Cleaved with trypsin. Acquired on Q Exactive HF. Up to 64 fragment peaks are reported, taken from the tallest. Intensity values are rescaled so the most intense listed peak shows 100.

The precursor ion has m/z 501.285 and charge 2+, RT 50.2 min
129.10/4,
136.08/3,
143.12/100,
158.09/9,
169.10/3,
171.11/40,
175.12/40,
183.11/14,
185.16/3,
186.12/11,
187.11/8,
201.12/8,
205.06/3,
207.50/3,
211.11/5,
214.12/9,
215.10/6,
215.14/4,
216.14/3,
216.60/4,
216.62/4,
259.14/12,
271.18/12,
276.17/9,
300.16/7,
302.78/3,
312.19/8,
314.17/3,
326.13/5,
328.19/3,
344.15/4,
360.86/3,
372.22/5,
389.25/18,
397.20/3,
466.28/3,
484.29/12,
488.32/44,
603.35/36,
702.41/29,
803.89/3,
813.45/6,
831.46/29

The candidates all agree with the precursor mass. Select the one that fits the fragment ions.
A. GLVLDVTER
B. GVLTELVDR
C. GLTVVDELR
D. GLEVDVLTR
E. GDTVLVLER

The answer is D. How many b and y ions match? 3 for A, 1 for B, 3 for C, 9 for D and 1 for E.

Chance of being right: 0.99
Annotation: 175.12 y1; 276.17 y2; 389.25 y3; 488.32 y4; 603.35 y5; 702.41 y6; 831.46 y7; 171.11 b2; 300.16 b3; 158.09 y1-NH3; 259.14 y2-NH3; 372.22 y3-NH3; 813.45 y7-H2O; 143.12 a2; 187.11 internal-VD-CO; 215.10 internal-VD; 215.14 internal-LT